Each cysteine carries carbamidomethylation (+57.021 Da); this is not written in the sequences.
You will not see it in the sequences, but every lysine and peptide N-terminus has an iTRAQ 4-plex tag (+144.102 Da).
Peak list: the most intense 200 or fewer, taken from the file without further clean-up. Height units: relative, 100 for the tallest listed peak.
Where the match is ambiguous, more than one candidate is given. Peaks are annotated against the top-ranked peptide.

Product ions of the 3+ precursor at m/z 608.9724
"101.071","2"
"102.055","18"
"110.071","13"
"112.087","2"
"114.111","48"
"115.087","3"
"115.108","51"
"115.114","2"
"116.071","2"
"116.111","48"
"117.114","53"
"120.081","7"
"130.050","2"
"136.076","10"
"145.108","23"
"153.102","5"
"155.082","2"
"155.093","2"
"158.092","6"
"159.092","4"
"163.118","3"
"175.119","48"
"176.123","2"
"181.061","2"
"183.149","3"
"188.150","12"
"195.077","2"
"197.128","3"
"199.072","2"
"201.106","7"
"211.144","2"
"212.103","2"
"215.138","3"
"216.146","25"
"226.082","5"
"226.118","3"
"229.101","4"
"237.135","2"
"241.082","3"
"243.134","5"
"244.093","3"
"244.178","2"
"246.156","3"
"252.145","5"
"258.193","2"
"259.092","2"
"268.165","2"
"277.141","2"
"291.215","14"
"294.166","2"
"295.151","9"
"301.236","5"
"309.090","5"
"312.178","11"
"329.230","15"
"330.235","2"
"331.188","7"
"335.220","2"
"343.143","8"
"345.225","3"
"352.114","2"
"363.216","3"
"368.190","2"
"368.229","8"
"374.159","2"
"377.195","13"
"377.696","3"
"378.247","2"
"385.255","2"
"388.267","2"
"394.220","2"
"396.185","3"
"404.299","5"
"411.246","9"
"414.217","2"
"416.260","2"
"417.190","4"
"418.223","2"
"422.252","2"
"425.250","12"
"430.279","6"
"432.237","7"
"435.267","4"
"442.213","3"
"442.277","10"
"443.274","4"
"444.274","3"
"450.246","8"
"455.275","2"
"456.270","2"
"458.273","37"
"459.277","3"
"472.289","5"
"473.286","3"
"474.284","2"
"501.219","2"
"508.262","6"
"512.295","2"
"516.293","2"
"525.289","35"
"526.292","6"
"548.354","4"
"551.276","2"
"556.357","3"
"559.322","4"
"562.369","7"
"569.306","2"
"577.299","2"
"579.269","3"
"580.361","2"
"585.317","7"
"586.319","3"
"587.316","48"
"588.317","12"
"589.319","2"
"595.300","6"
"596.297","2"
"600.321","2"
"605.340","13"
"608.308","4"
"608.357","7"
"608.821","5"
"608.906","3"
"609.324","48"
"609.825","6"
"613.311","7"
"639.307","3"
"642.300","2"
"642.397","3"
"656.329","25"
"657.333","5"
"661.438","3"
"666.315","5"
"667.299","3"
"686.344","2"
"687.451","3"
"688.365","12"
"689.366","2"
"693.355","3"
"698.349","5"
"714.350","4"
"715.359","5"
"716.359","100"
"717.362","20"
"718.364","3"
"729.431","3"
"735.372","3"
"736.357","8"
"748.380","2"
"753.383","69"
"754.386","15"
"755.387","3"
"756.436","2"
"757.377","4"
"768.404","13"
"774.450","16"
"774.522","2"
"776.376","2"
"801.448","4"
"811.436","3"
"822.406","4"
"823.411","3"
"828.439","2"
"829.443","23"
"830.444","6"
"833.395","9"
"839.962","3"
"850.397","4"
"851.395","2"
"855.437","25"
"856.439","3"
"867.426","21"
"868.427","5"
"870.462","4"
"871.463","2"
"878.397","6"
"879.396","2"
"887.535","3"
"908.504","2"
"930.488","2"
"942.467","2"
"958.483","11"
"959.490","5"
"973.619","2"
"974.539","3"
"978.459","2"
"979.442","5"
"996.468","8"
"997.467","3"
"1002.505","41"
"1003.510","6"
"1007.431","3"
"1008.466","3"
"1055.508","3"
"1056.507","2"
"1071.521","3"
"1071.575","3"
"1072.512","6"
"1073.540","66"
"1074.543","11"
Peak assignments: 102.055 imm(E) | 110.071 imm(H) | 112.087 imm(R-NH3) | 114.111 reporter | 115.108 reporter | 115.114 reporter | 116.111 reporter | 117.114 reporter | 145.108 whole tag | 158.092 y1-NH3 | 175.119 y1 | 176.123 y1 isotope | 188.150 a1 | 201.106 int PM-CO | 212.103 int NP | 215.138 int LE-CO | 216.146 b1 | 226.082 int EN-H2O | 229.101 int PM | 237.135 int VH | 241.082 int EE-H2O | 243.134 int LE | 244.093 int EN | 259.092 int EE | 294.166 y2-H2O | 295.151 y2-NH3 | 301.236 a2 | 312.178 y2 | 329.230 b2 | 330.235 b2 isotope | 343.143 int NPM | 377.195 y6++ | 377.696 y6++ isotope | 394.220 y3-NH3 | 411.246 y3 | 430.279 a3 | 442.213 int PMNV | 458.273 b3 | 459.277 b3 isotope | 501.219 int LEEE | 508.262 y4-NH3 | 525.289 y4 | 526.292 y4 isotope | 559.322 a4 | 569.306 b4-H2O | 579.269 int PMNVH | 587.316 b4 | 588.317 b4 isotope | 589.319 b4 2nd isotope | 639.307 y5-NH3 | 656.329 y5 | 657.333 y5 isotope | 688.365 a5 | 689.366 a5 isotope | 698.349 b5-H2O | 716.359 b5 | 717.362 b5 isotope | 718.364 b5 2nd isotope | 736.357 y6-NH3 | 753.383 y6 | 754.386 y6 isotope | 755.387 y6 2nd isotope | 801.448 a6 | 811.436 b6-H2O | 829.443 b6 | 830.444 b6 isotope | 850.397 y7-NH3 | 851.395 y7-NH3 isotope | 867.426 y7 | 868.427 y7 isotope | 930.488 a7 | 958.483 b7 | 959.490 b7 isotope | 978.459 y8-H2O | 979.442 y8-NH3 | 996.468 y8 | 997.467 y8 isotope | 1055.508 b8-NH3 | 1056.507 b8-NH3 isotope
Best hit: ALEEELENPMNVHR (near certain)
Formula: C74[13C]3H125N22[15N]O26S; Theoretical neutral mass: 1823.8958 Da; Protein: Cilia- and flagella-associated protein 58 (Cfap58, B2RW38); Position in protein: 699-712; Organism: Mus musculus

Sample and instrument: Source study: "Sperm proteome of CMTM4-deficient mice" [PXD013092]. The sample is from Mus musculus. The sample: material: sperm; itraq mix: Cmtm4 knockout and wild type. Proteins were proteolysed with trypsin. Analysis was carried out on Q Exactive.